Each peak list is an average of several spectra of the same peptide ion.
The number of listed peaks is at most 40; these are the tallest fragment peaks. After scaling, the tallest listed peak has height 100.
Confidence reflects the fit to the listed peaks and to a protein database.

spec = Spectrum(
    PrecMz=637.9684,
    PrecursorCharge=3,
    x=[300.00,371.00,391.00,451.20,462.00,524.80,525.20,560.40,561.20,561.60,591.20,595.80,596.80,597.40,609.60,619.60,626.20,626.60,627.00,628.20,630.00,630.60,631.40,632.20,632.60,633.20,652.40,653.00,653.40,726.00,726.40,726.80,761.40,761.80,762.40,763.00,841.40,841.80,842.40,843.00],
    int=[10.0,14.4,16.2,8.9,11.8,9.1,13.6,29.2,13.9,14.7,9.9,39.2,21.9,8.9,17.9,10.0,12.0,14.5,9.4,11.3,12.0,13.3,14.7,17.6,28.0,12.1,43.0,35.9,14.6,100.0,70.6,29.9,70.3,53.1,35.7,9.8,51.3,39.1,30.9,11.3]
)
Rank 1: DDC[Carbamidomethyl]AFLAAFGEVSKPER (prob. 99%)
Modified residues: carbamidomethylation on C3 | Calculated mass: 1910.8833 Da
Ion assignments: 391.00 b3 | 451.20 y8^2 | 462.00 b4 | 524.80 y9^2 | 560.40 y10^2 | 591.20 b5-H2O | 595.80 y11^2 | 632.20 p-H2O^3 | 652.40 y12^2 | 726.00 y13^2 | 761.40 y14^2 | 841.40 y15^2

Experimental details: The analysed material came from Danio rerio. Fragmentation: CID. The fragment scans are low resolution (about ±0.5 m/z).